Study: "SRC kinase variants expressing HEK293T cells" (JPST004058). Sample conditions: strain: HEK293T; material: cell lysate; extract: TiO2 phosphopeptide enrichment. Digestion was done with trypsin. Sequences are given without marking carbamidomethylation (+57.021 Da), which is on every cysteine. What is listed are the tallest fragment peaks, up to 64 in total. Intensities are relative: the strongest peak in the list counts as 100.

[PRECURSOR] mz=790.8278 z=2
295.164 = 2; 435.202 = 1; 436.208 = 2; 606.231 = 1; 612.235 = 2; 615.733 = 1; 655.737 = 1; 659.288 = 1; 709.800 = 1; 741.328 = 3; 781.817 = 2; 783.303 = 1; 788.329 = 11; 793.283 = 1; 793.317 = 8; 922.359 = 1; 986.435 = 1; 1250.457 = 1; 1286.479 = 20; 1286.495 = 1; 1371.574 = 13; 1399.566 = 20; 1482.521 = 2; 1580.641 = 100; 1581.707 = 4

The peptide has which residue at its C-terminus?
It is tyrosine (Y).

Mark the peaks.
295.164: y2+ +IY
793.317: y6+
922.359: y7+ +E
435.202: b3+ +YRD
659.288: b5+ +SH
788.329: b6+ +E
986.435: b8+ +PT
1286.479: b10+ +Y(+79.97)G
1399.566: b11+ +I
606.231: b9-H2O++
1371.574: a11+
781.817: parent-H2O++
1580.641: parent+

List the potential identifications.
YRDSHEPTY(+79.97)GIY (very strong, 99%)

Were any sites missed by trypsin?
1, C-terminal to R2.